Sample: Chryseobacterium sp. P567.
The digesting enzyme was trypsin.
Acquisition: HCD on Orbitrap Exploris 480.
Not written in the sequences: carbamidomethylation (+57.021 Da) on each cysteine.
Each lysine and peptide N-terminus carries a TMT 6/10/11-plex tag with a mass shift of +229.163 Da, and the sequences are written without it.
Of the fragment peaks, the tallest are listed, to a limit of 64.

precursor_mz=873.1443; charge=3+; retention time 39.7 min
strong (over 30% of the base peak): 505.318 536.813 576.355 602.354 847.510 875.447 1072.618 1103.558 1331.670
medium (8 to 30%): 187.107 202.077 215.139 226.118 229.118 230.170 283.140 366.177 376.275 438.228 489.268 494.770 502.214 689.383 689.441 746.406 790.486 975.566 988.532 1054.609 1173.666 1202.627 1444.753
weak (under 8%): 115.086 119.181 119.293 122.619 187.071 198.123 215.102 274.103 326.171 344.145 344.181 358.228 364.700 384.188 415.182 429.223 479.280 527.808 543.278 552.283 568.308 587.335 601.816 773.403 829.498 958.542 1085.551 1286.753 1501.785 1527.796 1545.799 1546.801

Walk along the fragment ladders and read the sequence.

The 3+ precursor ion, m/z 873.1443, has neutral mass 2616.411 Da.

y ions, from the C-terminus, starting at water plus a proton (19.018):
y1 376.275: +357.257 = K(+229.16)
y2 505.318: +129.043 = E
y3 576.355: +71.037 = A
y4 689.441: +113.086 = L/I
y5 790.486: +101.045 = T
y6 847.510: +57.024 = G
y7 975.566: +128.056 = Q
y8 1072.618: +97.052 = P
y9 1173.666: +101.048 = T
y10 1286.753: +113.087 = L/I
From the end of the y ladder to the whole peptide (MH+): 1330.67 = a gap that this step does not resolve

The b ions, taken from the N-terminus, build up from a proton (1.007):
b1 358.228: +357.221 = Q with the terminal +229.16
b2 489.268: +131.040 = M
b3 602.354: +113.086 = L/I
b4 689.383: +87.029 = S
b5 746.406: +57.023 = G
b6 875.447: +129.041 = E
b7 988.532: +113.085 = L/I
b8 1103.558: +115.026 = D
b9 1202.627: +99.069 = V
b10 1331.670: +129.043 = E
b11 1444.753: +113.083 = L/I
b12 1545.799: +101.046 = T

So the match is QMLSGELDVELTPQGTLAEK, and its mass works out to 2616.409 Da. These steps cannot tell L from I.

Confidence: 0.99
Fragment annotation: GE internal at 187.07, DV-CO internal at 187.11, PQ-CO internal at 198.12, DV internal at 215.10, LT internal at 215.14, PQ internal at 226.12, LD internal at 229.12, tag ion at 230.17, SGE internal at 274.10, PQG internal at 283.14, ELT-H2O internal at 326.17, DVE internal at 344.15, ELT internal at 344.18, b1 at 358.23, y1 at 376.28, TPQG internal at 384.19, GELD internal at 415.18, y7-H2O++ at 479.28, b2 at 489.27, y2 at 505.32, y8-H2O++ at 527.81, y8++ at 536.81, PQGTLA internal at 568.31, y3 at 576.36, y9++ at 587.34, b3 at 602.35, b4 at 689.38, y4 at 689.44, b5 at 746.41, y5 at 790.49, y6-H2O at 829.50, y6 at 847.51, b6 at 875.45, y7-NH3 at 958.54, y7 at 975.57, b7 at 988.53, y8-H2O at 1054.61, y8 at 1072.62, b8-H2O at 1085.55, b8 at 1103.56, y9 at 1173.67, b9 at 1202.63, y10 at 1286.75, b10 at 1331.67, b11 at 1444.75, b12-H2O at 1527.80, b12 at 1545.80, b12 13C at 1546.80